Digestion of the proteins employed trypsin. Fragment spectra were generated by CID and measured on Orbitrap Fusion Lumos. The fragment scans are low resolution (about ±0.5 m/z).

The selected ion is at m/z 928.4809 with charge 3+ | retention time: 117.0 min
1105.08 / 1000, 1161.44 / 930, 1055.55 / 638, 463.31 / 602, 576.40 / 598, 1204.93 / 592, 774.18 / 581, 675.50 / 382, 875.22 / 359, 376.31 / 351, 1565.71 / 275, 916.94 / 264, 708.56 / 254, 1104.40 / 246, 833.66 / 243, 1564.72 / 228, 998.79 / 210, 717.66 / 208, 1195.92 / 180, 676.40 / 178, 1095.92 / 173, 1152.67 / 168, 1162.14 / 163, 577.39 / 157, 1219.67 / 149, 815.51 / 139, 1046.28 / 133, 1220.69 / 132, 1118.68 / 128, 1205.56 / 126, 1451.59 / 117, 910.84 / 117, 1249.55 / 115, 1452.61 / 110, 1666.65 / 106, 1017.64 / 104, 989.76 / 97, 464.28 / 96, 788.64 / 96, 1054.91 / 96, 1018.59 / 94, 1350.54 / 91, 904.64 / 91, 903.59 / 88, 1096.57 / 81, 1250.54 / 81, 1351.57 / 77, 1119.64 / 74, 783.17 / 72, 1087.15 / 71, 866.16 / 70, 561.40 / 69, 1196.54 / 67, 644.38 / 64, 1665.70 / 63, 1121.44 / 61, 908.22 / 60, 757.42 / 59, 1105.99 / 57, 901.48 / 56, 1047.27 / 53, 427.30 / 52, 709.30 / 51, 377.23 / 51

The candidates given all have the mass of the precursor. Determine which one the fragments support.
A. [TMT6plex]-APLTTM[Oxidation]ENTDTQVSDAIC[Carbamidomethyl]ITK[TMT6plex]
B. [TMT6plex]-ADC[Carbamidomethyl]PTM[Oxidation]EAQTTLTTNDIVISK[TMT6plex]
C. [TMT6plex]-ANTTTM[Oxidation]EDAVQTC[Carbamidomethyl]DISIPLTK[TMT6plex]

Option B. The b and y ions that match come to 3 for A, 18 for B and 1 for C.

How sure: very high, 99%
Fragment annotation: 376.31 -> y_1, 463.31 -> y_2, 576.40 -> y_3, 675.50 -> y_4, 788.64 -> y_5, 903.59 -> y_6, 1017.64 -> y_7, 1118.68 -> y_8, 1219.67 -> y_9, 717.66 -> y_11++, 1121.44 -> b_8, 561.40 -> b_8++, 1249.55 -> b_9, 1350.54 -> b_10, 1451.59 -> b_11, 1564.72 -> b_12, 783.17 -> b_12++, 1665.70 -> b_13, 833.66 -> b_13++, 998.79 -> b_16++, 1054.91 -> b_17++, 1161.44 -> b_19++, 1204.93 -> b_20++, 708.56 -> y_11-H2O++, 875.22 -> b_14-H2O++, 774.18 -> b_12-H2O++ or b_5, 377.23 -> y_1 13C, 464.28 -> y_2 13C, 577.39 -> y_3 13C, 676.40 -> y_4 13C, 1119.64 -> y_8 13C, 1220.69 -> y_9 13C, 1250.54 -> b_9 13C, 1351.57 -> b_10 13C, 1452.61 -> b_11 13C, 1565.71 -> b_12 13C